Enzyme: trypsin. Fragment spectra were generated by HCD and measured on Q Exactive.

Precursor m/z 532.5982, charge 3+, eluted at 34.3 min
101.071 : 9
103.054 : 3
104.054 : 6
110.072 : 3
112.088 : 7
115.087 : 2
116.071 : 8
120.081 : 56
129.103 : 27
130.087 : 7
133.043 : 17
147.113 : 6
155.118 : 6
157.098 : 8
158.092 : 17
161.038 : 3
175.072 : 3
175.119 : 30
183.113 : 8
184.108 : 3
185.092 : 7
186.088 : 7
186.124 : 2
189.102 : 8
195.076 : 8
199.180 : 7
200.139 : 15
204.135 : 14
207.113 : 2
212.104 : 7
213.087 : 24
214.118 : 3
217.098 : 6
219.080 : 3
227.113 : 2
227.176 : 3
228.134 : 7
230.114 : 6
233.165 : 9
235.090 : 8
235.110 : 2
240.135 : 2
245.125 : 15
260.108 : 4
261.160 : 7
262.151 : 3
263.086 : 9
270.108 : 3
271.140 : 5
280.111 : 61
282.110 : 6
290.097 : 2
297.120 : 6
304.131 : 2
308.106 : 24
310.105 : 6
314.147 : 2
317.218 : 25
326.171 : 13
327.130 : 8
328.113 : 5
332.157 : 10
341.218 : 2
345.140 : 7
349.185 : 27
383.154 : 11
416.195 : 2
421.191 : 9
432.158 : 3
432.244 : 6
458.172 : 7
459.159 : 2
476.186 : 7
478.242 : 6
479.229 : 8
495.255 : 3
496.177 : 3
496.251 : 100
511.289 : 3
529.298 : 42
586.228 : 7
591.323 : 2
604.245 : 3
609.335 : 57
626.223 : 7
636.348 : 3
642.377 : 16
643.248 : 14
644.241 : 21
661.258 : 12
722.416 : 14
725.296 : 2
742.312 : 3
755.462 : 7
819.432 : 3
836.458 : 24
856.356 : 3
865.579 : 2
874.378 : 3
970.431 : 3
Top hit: QTDMQGVNLLFSSR
Estimated confidence: near certain
PTMs: none | Molecular formula: C67H110N20O23S | Calculated monoisotopic mass: 1594.7773 Da | Error: -2.9 ppm | Matched intensity: 63% | Cleavages seen: 12 of 13 | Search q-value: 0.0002 | Order not shown by the fragments: Q1-T2
Matched peaks:
101.071,a1
104.054,Imm-M
112.088,Imm-R-NH3
120.081,Imm-F
129.103,int(GV-CO)
157.098,int(GV)
158.092,y1-NH3
175.072,int(SS)
175.119,y1
186.088,int(QG)
186.124,int(VN-CO)
199.180,int(LL-CO)
200.139,int(NL-CO)
207.113,int(FS-CO)
212.104,b2-H2O
213.087,b2-NH3
214.118,int(VN)
217.098,int(FS-H2O)
227.176,int(LL)
228.134,int(NL)
230.114,b2
233.165,int(LF-CO)
235.110,int(FS)
245.125,y2-NH3
260.108,int(MQ)
261.160,int(LF)
262.151,y2
271.140,int(GVN)
327.130,b3-H2O
328.113,b3-NH3
332.157,y3-NH3
341.218,int(NLL)
345.140,b3
349.185,y3
416.195,int(MQGV)
432.158,int(DMQG)
458.172,b4-H2O
459.159,b4-NH3
476.186,b4
478.242,y4-H2O
479.229,y4-NH3
496.251,y4
586.228,b5-H2O
591.323,y5-H2O
604.245,b5
609.335,y5
643.248,b6-H2O
644.241,b6-NH3
661.258,b6
722.416,y6
742.312,b7-H2O
819.432,y7-NH3
836.458,y7
856.356,b8-H2O
874.378,b8
970.431,b9-NH3